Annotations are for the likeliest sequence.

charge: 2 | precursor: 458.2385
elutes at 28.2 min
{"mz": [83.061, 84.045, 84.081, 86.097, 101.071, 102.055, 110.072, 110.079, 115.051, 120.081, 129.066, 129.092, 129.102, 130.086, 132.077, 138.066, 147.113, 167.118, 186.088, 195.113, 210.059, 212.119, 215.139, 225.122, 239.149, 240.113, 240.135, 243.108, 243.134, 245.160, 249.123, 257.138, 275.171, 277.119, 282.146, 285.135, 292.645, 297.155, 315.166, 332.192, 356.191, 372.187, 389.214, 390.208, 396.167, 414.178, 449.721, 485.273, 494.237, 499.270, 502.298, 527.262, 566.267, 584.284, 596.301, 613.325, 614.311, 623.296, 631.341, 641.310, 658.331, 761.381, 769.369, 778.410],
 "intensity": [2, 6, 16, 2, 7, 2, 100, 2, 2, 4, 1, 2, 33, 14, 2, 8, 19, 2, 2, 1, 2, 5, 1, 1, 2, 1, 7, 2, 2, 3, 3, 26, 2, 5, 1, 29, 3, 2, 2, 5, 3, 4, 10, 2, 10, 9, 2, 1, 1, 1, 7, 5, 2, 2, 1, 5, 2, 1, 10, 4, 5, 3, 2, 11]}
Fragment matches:
Imm-E-H2O	84.045
Imm-K-NH3	84.081
Imm-L/I	86.097
Imm-Q	101.071
Imm-E	102.055
Imm-H	110.072
int(GG)	115.051
Imm-F	120.081
y1-H2O	129.102
y1-NH3	130.086
y1	147.113
int(GQ)	186.088
y4++	195.113
int(EL-CO)	215.139
int(EL-H2O)	225.122
int(GGQ)	243.108
int(EL)	243.134
int(FE-CO)	249.123
a2	257.138
y2	275.171
int(FE)	277.119
b2	285.135
b5++	292.645
y3-NH3	315.166
y3	332.192
int(LGGQ)	356.191
y4-NH3	372.187
y4	389.214
b3-H2O	396.167
b3	414.178
p-NH3++	449.721
y5-NH3	485.273
a4	499.270
y5	502.298
b4	527.262
b5-H2O	566.267
b5	584.284
y6-H2O	613.325
y6-NH3	614.311
b6-H2O	623.296
y6	631.341
b6	641.310
y7-NH3	761.381
b7	769.369
y7	778.410
Interpretation: HFELGGQK [0.99]
Modifications: none
Molecular formula: C41H62N12O12
Calculated mass: 914.4610 Da
Precursor error: +1.6 ppm
From protein: Large ribosomal subunit protein eL42 (rpl-36A, P48166)
Stretches of unproven order: none

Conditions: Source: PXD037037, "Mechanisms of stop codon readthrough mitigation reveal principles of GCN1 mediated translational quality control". The study's record names Caenorhabditis elegans and Homo sapiens. Proteins were cut into peptides with trypsin. Instrument and fragmentation method: Q Exactive HF, HCD.